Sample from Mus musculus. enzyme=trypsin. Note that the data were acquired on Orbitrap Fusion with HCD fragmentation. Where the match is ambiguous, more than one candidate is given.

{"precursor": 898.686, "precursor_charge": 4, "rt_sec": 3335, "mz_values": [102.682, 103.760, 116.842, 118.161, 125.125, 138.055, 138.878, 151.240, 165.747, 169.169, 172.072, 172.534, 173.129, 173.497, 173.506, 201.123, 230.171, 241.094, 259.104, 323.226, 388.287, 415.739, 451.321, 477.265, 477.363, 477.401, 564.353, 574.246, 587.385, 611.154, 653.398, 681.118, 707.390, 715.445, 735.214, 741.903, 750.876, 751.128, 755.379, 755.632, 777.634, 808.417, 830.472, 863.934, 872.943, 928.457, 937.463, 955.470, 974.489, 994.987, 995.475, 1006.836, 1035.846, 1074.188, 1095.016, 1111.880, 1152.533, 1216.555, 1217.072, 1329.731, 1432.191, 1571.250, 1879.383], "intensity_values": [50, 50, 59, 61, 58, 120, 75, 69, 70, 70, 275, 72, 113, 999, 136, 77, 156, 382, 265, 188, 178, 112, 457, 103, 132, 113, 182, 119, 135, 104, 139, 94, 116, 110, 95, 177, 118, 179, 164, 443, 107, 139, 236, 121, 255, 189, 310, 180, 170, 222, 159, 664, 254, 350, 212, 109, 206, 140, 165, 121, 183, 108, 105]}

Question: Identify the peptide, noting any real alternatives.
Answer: NGSLDSPGK[TMTpro]QDAEDEEDEEDEK[TMTpro]DK[TMTpro]
Certainty: secure
Alternatives: none

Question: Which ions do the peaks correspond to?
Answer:
* 1006.836 = y18³⁺
* 451.321 = y1
* 241.094 = b3-H2O
* 1074.188 = y20³⁺
* 937.463 = y10²⁺
* 172.072 = b2
* 259.104 = b3
* 872.943 = y9²⁺
* 1035.846 = y19³⁺
* 830.472 = internal-PGK[TMTpro]QD
* 994.987 = y11²⁺
* 1095.016 = y13²⁺
* 1152.533 = y14²⁺
* 928.457 = y10-H2O²⁺
* 564.353 = y4²⁺
* 955.470 = y16³⁺
* 741.903 = y7-H2O²⁺
* 974.489 = y17³⁺
* 1216.555 = y15²⁺
* 808.417 = y8²⁺
* 587.385 = internal-PGK[TMTpro]
* 863.934 = y9-H2O²⁺
* 574.246 = b6
* 173.129 = internal-SL-CO
* 715.445 = internal-PGK[TMTpro]Q
* 1111.880 = y21³⁺
* 201.123 = internal-SL

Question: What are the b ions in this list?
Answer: b2, b3 and b6.

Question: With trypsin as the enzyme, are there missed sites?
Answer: 2; cleavage was missed after K9 and K22.